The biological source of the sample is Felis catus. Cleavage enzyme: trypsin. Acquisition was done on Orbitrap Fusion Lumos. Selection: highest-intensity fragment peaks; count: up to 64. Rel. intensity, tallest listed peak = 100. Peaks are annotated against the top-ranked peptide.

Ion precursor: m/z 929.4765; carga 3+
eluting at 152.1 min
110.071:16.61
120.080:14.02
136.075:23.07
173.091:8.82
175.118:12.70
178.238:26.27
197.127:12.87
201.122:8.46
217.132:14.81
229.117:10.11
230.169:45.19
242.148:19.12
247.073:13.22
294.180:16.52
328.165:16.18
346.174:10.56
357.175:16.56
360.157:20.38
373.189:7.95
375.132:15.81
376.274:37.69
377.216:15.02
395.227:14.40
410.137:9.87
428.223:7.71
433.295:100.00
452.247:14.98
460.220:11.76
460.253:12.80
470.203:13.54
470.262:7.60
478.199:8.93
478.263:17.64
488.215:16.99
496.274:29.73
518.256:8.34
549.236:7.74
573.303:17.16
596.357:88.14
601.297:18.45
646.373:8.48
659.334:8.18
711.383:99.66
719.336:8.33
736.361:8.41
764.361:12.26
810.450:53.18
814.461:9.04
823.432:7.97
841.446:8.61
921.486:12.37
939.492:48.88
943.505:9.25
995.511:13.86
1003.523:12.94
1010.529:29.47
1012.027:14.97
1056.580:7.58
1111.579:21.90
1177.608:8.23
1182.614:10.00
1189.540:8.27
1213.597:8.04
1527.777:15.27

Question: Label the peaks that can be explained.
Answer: 376.274 -> y1, 433.295 -> y2, 596.357 -> y3, 711.383 -> y4, 810.450 -> y5, 939.492 -> y6, 1010.529 -> y7, 1111.579 -> y8, 1182.614 -> y9, 1527.777 -> y12, 1012.027 -> y17(2+), 247.073 -> b2, 360.157 -> b3, 488.215 -> b5, 601.297 -> b6, 764.361 -> b7, 921.486 -> y6-H2O, 1003.523 -> y17-NH3(2+), 470.203 -> b5-H2O, 460.220 -> a5, 573.303 -> a6, 736.361 -> a7, 173.091 -> int(TA), 197.127 -> int(PV), 201.122 -> int(VT), 229.117 -> int(DI), 242.148 -> int(IAG), 294.180 -> int(PPV), 328.165 -> int(TPF-H2O), 346.174 -> int(TPF), 357.175 -> int(DIAG), 395.227 -> int(PPVT), 496.274 -> int(PPVTT), 518.256 -> int(PFTAT), 120.080 -> immonium F, 136.075 -> immonium Y, 230.169 -> intact tag

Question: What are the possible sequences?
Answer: MDIAGIYPPVTTPFTATAEVDYGK(tmt)
Estimated probability: 99%

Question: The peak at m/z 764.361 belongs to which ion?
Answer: m/z: 764.361 | Ion: b7 | Description: the first 7 residues (MDIAGIY), charge 1+

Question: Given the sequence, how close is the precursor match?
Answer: From the calculated m/z, 929.4769, an error of -0.4 ppm follows.

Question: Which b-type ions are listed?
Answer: b2, b3, b5, b6 and b7.